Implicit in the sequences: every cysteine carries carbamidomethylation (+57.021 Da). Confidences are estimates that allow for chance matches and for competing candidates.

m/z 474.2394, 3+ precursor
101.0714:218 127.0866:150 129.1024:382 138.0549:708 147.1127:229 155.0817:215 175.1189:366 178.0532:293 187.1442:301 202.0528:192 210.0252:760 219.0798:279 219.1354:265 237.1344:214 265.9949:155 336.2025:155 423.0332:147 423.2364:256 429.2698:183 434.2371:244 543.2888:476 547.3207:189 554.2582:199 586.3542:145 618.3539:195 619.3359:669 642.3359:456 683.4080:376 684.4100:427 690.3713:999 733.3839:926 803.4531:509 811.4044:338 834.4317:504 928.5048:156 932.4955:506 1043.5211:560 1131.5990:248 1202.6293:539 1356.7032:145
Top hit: AM[Oxidation]AAQELAGQMKR
Estimated probability: 0.99
Molecular formula: C57H101N19O19S2; Monoisotopic mass: 1419.6963 Da; Share of listed intensity explained: 37%; Source protein: Uncharacterized protein (ACA1_142840, L8HBI7); Residues: 325-337; Protein's organism: Acanthamoeba castellanii; Measured neutral mass: 1419.696 Da
Fragment matches:
101.0714 218 immonium Q
127.0866 150 unassigned
129.1024 382 unassigned
138.0549 708 unassigned
147.1127 229 unassigned
155.0817 215 b2-CH4SO
175.1189 366 y1
178.0532 293 unassigned
187.1442 301 unassigned
202.0528 192 unassigned
210.0252 760 unassigned
219.0798 279 b2
219.1354 265 unassigned
237.1344 214 unassigned
265.9949 155 unassigned
336.2025 155 unassigned
423.0332 147 unassigned
423.2364 256 unassigned
429.2698 183 unassigned
434.2371 244 unassigned
543.2888 476 unassigned
547.3207 189 unassigned
554.2582 199 b6-CH4SO
586.3542 145 unassigned
618.3539 195 unassigned
619.3359 669 y5
642.3359 456 unassigned
683.4080 376 unassigned
684.4100 427 unassigned
690.3713 999 y6
733.3839 926 unassigned
803.4531 509 y7
811.4044 338 unassigned
834.4317 504 unassigned
928.5048 156 unassigned
932.4955 506 y8
1043.5211 560 y9-NH3
1131.5990 248 y10
1202.6293 539 y11
1356.7032 145 unassigned

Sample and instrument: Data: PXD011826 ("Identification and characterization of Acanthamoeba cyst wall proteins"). Derived from Acanthamoeba castellanii str. Neff. Experimental condition: strain: Neff; material: purified mature cyst walls. Protein cleavage by trypsin.